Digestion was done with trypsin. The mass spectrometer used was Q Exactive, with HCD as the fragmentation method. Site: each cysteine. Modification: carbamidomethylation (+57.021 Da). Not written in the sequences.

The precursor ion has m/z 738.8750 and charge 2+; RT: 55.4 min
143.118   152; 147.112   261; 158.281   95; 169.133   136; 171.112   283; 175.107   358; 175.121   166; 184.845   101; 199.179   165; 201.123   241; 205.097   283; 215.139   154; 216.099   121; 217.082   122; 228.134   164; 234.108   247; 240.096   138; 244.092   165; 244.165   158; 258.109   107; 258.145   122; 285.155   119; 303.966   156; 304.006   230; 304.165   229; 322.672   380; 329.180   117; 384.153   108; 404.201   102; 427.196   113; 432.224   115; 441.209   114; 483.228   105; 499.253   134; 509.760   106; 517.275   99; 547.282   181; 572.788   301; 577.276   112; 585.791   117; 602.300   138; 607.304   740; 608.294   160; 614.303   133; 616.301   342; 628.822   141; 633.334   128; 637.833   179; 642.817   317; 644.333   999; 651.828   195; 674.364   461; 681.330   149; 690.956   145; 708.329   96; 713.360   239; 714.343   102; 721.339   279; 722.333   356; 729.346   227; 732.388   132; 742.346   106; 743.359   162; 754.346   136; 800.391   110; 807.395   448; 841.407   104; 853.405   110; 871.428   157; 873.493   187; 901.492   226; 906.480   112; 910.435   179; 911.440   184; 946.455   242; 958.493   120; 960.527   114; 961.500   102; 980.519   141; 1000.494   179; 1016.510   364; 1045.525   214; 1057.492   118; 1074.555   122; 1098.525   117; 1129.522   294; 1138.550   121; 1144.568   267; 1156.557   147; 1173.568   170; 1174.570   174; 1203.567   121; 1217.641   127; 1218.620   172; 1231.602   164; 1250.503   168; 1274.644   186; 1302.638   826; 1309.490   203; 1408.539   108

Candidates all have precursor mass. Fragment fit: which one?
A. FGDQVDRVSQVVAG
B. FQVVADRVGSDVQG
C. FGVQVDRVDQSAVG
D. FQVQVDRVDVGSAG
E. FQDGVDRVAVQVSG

C: FGVQVDRVDQSAVG. b and y ions that find a matching peak: 3 for A, 1 for B, 15 for C, 1 for D and 0 for E.

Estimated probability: 0.99
Peak assignments: 1302.638 = b12, 607.304 = b11-H2O++, 1016.510 = b9, 175.107 = y2, 616.301 = b11++, 642.817 = b12-H2O++, 572.788 = b10++, 205.097 = b2, 1144.568 = b10, 946.455 = y9, 304.165 = b3, 901.492 = b8, 1045.525 = y10, 651.828 = b12++, 873.493 = a8, 1274.644 = a12, 1174.570 = y11 13C, 1173.568 = y11, 228.134 = y3-H2O, 1231.602 = b11, 1156.557 = y11-NH3, 258.145 = internal-SAV, 285.155 = internal-GVQ, 432.224 = b4